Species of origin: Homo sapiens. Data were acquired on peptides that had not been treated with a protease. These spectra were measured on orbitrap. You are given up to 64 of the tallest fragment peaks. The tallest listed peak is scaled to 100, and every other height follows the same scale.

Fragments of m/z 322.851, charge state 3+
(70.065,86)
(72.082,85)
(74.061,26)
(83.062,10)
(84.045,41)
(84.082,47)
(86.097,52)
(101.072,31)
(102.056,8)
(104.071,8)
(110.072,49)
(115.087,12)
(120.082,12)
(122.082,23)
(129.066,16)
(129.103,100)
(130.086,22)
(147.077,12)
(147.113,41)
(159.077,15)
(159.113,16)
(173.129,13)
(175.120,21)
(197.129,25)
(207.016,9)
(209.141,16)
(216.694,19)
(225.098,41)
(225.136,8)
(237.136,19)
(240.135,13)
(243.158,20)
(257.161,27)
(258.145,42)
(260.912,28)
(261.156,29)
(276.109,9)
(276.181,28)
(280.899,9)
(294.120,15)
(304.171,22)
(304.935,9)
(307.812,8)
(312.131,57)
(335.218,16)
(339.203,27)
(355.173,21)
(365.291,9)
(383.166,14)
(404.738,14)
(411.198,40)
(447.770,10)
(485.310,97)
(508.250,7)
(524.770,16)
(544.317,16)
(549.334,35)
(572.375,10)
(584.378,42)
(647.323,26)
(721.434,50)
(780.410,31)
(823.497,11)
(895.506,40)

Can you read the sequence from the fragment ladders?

The precursor at m/z 322.851 with charge 3+ has a neutral mass of 965.531 Da.

From the C-terminus, the y series, with water plus one proton (19.018) as its origin:
y1 147.113: +128.095 = K
y ion 485.310: +338.197 = a gap of unknown composition
y ion 584.378: +99.068 = V
y ion 721.434: +137.056 = H
y ion 895.506: +174.072 = a mass that would fit S + S
Intact peptide (MH+) less the final y ion: 71.03 = A

We read the b series from the N-terminus, starting from a proton (1.007):
b2 159.077: +158.070 = possibly A + S, or G + T
b4 383.166: +224.089 = possibly H + S

From b 159.077, y 895.506 and the neutral mass: 87.04 = S
From b 159.077, y 721.434 and the neutral mass: 87.03 = S

Putting the steps together: ASSHV[338.197]K. This is not a full sequence.

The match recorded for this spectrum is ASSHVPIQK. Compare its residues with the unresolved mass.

PIQ accounts for the 338.197 gap (calc. 338.195).
The peptide's calculated mass is 965.529 Da.

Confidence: confident
Identified fragments:
y1 147.11
y1^2+ 74.06
y4 485.31
y4^2+ 243.16
y5 584.38
y6 721.43
y7^2+ 404.74
y8 895.51
b2 159.08
b4 383.17
y1-H2O 129.10
y1-NH3 130.09
y2-H2O 257.16
y2-NH3 258.15
a4 355.17
VP internal 197.13
HV-CO internal 209.14
SH internal 225.10
HV internal 237.14
SSH-H2O internal 294.12
SSH internal 312.13
PIQ internal 339.20
SSHV internal 411.20
P immonium 70.07
V immonium 72.08
Q-NH3 immonium 84.05
K-NH3 immonium 84.08
L/I immonium 86.10
Q immonium 101.07
H immonium 110.07